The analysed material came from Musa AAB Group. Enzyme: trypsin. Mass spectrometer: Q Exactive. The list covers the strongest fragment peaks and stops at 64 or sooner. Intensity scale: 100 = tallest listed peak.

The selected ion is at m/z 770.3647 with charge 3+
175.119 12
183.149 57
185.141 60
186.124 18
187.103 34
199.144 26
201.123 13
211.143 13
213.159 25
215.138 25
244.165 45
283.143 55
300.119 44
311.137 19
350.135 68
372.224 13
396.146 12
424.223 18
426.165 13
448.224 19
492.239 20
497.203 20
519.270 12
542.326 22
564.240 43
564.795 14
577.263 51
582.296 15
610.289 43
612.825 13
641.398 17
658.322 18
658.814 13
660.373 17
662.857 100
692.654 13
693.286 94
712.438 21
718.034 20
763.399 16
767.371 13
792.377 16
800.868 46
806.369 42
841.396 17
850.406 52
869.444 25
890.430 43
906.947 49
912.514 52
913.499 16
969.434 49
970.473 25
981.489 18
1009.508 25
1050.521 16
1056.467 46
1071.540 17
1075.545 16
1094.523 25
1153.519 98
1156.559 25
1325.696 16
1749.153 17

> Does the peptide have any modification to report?
Yes, namely carbamidomethylation on C16.

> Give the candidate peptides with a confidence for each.
ADYFLVGKDFPSYLEC[+57.0215]QEK (prob. 0.99)

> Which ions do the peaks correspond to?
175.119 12 ?
183.149 57 ?
185.141 60 ?
186.124 18 ?
187.103 34 ?
199.144 26 ?
201.123 13 ?
211.143 13 ?
213.159 25 ?
215.138 25 ?
244.165 45 ?
283.143 55 ?
300.119 44 ?
311.137 19 ?
350.135 68 b3
372.224 13 ?
396.146 12 ?
424.223 18 int YFL
426.165 13 int DYF
448.224 19 ?
492.239 20 ?
497.203 20 b4
519.270 12 ?
542.326 22 ?
564.240 43 y4
564.795 14 ?
577.263 51 y9++
582.296 15 ?
610.289 43 b5
612.825 13 ?
641.398 17 ?
658.322 18 ?
658.814 13 ?
660.373 17 ?
662.857 100 ?
692.654 13 ?
693.286 94 y5
712.438 21 ?
718.034 20 ?
763.399 16 ?
767.371 13 ?
792.377 16 ?
800.868 46 y13++
806.369 42 y6
841.396 17 y14-H2O++
850.406 52 y14++
869.444 25 ?
890.430 43 ?
906.947 49 y15++
912.514 52 ?
913.499 16 ?
969.434 49 y7
970.473 25 ?
981.489 18 ?
1009.508 25 b9
1050.521 16 ?
1056.467 46 y8
1071.540 17 ?
1075.545 16 ?
1094.523 25 ?
1153.519 98 y9
1156.559 25 b10
1325.696 16 ?
1749.153 17 ?

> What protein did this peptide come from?
Alpha-1,4 glucan phosphorylase (GSMUA_145150.1, A0A804IYT3, Musa acuminata), residues 933 to 951.

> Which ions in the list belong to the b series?
b3, b4, b5, b9 and b10.

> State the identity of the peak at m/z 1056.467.
It is y8 at m/z 1056.467: the last 8 residues (SYLECQEK), charge 1+.

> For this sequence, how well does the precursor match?
Error in ppm: 0.0 (calculated m/z 770.3647).